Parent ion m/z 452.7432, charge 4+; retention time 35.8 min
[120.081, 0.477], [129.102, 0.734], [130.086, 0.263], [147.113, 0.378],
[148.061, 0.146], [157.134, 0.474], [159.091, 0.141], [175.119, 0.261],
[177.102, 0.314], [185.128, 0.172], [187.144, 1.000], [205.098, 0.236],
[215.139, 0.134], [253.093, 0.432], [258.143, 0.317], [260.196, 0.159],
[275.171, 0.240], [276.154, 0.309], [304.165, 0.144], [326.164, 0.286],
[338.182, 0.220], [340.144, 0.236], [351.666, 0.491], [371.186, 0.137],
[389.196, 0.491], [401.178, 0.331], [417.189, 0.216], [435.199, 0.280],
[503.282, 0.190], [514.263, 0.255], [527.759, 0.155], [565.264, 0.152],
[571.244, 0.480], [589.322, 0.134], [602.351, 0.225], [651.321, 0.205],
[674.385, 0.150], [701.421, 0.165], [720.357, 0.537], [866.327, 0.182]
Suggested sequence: REDLHILFSNHGEIK (0.90)
PTMs: none; Elemental formula: C80H126N24O24; Theoretical neutral mass: 1806.9377 Da; Error: +3.3 ppm; Intensity explained: 26%; From protein: Lupus La protein (SSB, P05455); Specificity: one end was not made by the enzyme
Matched peaks: 147.11 = y1; 260.20 = y2; 401.18 = b3; 514.26 = b4; 651.32 = b5; 326.16 = b5^2+; 129.10 = y1-H2O; 130.09 = y1-NH3; 120.08 = imm(F)

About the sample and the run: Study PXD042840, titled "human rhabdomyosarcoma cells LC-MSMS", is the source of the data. The sample is from Homo sapiens. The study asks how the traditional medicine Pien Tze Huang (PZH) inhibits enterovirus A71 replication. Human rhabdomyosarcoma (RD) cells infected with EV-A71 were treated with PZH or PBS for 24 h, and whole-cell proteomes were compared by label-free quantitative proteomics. The sample: strain: RD cell line; EV-A71 strain H; material: cells; medium: DMEM with 2% FBS; treatment: EV-A71 infection + Pien Tze Huang; dose: 20 µg/mL Pien Tze Huang; MOI 0.01; time: 24 h. Proteins were proteolysed with trypsin. Spectra were recorded on Q Exactive HF using HCD fragmentation.